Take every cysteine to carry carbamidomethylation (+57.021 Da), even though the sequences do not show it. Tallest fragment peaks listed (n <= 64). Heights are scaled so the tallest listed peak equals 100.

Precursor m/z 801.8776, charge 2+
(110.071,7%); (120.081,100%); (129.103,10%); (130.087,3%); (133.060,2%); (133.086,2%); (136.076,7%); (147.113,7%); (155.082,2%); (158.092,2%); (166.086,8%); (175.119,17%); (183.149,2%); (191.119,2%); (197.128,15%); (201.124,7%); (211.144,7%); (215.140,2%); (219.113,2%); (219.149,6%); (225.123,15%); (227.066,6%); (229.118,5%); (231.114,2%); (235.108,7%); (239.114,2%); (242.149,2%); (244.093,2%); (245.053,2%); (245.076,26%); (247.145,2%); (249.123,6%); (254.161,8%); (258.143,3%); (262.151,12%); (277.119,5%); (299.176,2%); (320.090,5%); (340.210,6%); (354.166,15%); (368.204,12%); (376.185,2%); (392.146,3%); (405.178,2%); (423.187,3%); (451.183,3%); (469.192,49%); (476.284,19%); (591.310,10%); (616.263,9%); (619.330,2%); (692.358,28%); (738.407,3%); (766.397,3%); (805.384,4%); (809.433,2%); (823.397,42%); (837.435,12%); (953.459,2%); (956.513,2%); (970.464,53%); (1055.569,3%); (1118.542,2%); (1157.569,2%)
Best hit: QLEDFFMTDTISR
Est. probability: 99%
Modifications: none
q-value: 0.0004
Measured neutral mass: 1601.741 Da
Residues whose order the peaks leave open: Q1-L2, E3-F5, T10-I11
Peak labels:
(110.071,7%) <n/a>; (120.081,100%) <imm(F)>; (129.103,10%) <n/a>; (130.087,3%) <n/a>; (133.060,2%) <n/a>; (133.086,2%) <n/a>; (136.076,7%) <n/a>; (147.113,7%) <n/a>; (155.082,2%) <n/a>; (158.092,2%) <y1-NH3>; (166.086,8%) <n/a>; (175.119,17%) <y1>; (183.149,2%) <n/a>; (191.119,2%) <n/a>; (197.128,15%) <internal-TI-H2O>; (201.124,7%) <internal-IS>; (211.144,7%) <n/a>; (215.140,2%) <internal-TI>; (219.113,2%) <n/a>; (219.149,6%) <n/a>; (225.123,15%) <b2-NH3>; (227.066,6%) <internal-ED-H2O>; (229.118,5%) <n/a>; (231.114,2%) <n/a>; (235.108,7%) <n/a>; (239.114,2%) <n/a>; (242.149,2%) <b2>; (244.093,2%) <n/a>; (245.053,2%) <n/a>; (245.076,26%) <internal-ED>; (247.145,2%) <n/a>; (249.123,6%) <n/a>; (254.161,8%) <n/a>; (258.143,3%) <n/a>; (262.151,12%) <y2>; (277.119,5%) <n/a>; (299.176,2%) <n/a>; (320.090,5%) <n/a>; (340.210,6%) <n/a>; (354.166,15%) <b3-NH3>; (368.204,12%) <n/a>; (376.185,2%) <n/a>; (392.146,3%) <internal-EDF>; (405.178,2%) <n/a>; (423.187,3%) <n/a>; (451.183,3%) <n/a>; (469.192,49%) <b4-NH3>; (476.284,19%) <y4>; (591.310,10%) <y5>; (616.263,9%) <b5-NH3>; (619.330,2%) <n/a>; (692.358,28%) <y6>; (738.407,3%) <n/a>; (766.397,3%) <n/a>; (805.384,4%) <y7-H2O>; (809.433,2%) <n/a>; (823.397,42%) <y7>; (837.435,12%) <n/a>; (953.459,2%) <n/a>; (956.513,2%) <n/a>; (970.464,53%) <y8>; (1055.569,3%) <n/a>; (1118.542,2%) <n/a>; (1157.569,2%) <n/a>

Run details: The study covers Spodoptera frugiperda and Trichoplusia ni. Conditions of this sample: strain: Sf21; material: cells; extract: tryptic peptides, high pH reversed-phase prefractionated; method: MaxQuant Andromeda peak list, HCD FTMS. The enzyme used for digestion was trypsin. Where isotope peaks gave a fragment's charge, it was converted to its singly charged m/z.